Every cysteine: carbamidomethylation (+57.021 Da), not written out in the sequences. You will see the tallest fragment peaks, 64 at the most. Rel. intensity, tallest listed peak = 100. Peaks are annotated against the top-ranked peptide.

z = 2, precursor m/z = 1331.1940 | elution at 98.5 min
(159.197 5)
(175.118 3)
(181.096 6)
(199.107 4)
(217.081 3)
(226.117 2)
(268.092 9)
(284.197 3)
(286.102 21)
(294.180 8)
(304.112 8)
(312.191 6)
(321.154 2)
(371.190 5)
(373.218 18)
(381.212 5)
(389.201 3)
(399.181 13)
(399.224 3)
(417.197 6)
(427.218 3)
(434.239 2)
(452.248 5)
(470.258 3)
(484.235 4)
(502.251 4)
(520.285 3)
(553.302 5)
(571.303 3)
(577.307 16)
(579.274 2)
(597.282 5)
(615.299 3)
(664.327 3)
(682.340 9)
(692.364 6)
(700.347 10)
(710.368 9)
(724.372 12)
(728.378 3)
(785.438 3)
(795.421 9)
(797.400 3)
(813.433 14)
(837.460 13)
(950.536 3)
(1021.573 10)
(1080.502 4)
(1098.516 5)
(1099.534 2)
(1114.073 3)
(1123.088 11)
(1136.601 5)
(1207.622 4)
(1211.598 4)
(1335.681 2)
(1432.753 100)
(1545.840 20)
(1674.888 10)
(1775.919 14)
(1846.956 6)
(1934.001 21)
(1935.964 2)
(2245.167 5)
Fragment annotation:
  175.118 y1 +R
  373.218 y3 +PT
  520.285 y4 +F
  577.307 y5 +G
  724.372 y6 +F
  837.460 y7 +L
  950.536 y8 +I
  1021.573 y9 +A
  1136.601 y10 +D
  1207.622 y11 +A
  1335.681 y12 +Q
  1432.753 y13 +P
  1545.840 y14 +L
  1674.888 y15 +E
  1775.919 y16 +T
  1846.956 y17 +A
  1934.001 y18 +S
  2245.167 y21 +PTI
  1123.088 y21^2
  217.081 b2 +DT
  304.112 b3 +S
  417.197 b4 +I
  615.299 b6 +PT
  728.378 b7 +I
  1114.073 y21-H2O^2
  286.102 b3-H2O
  399.181 b4-H2O
  597.282 b6-H2O
  710.368 b7-H2O
  797.400 b8-H2O
  1098.516 b11-H2O
  1211.598 b12-H2O
  389.201 a4
  181.096 internal PT-H2O
  199.107 internal PT
  226.117 internal PQ
  294.180 internal IPT-H2O
  312.191 internal IPT
  371.190 internal ADAI
  399.224 internal TSIP
  470.258 internal PTISA
  571.303 internal PTISAT
Candidates:
1. DTSIPTISATELPQADAILFGFPTR [secure]
PTMs: none | Monoisotopic mass: 2660.3697 Da | Matched intensity: 78% | Cleavages seen: 21 of 24 | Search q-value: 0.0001 | Measured neutral mass: 2660.373 Da | Order not fixed by the main ion series: D1-T2, P5-T6, P23-T24

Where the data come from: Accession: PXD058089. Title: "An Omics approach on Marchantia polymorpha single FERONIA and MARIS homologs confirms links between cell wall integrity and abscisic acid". Organism of origin: Marchantia polymorpha. Peptides were produced with trypsin as the protease. Spectra from Q Exactive Plus, fragmentation method HCD.